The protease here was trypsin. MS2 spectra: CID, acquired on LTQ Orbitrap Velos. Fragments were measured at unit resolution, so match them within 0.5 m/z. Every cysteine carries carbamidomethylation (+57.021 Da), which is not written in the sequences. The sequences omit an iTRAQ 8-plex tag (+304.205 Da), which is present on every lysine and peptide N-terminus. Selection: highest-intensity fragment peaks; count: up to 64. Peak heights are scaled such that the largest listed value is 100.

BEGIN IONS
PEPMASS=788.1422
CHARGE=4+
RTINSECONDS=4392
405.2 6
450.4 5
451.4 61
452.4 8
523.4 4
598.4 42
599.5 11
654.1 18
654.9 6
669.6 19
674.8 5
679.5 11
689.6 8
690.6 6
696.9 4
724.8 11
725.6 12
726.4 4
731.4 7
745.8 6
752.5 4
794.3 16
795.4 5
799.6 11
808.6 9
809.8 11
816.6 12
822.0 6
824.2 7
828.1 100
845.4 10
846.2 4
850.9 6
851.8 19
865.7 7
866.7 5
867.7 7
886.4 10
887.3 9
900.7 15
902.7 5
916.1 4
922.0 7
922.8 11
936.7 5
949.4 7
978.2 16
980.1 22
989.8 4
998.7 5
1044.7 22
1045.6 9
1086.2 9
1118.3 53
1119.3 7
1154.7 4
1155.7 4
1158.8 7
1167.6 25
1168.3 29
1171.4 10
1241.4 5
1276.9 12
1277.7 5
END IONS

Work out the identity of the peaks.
{"y1": 451.4, "b16++": 1118.3, "y2": 598.4, "b14++": 980.1, "b15++ or y6-H2O": 1044.7, "y3": 669.6, "b19++": 1276.9, "y4": 816.6, "b4 or y4-NH3": 799.6, "y2 isotope": 599.5, "b11++": 809.8, "b12++": 845.4, "y12++": 867.7, "y11++": 824.2, "y14++": 998.7, "b7": 1154.7, "b2": 523.4, "b7 isotope": 1155.7}

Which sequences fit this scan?
FAM(ox)EPEEFDSDALREFVM(ox)AFK
Match confidence: 99%
Also possible: none

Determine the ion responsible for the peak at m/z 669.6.
m/z 669.6 is due to y3, that is, the last 3 residues (AFK), charge 1+.

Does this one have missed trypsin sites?
Yes: after R14 (1 in all).

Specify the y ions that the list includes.
y1, y2, y3, y4, y11, y12 and y14.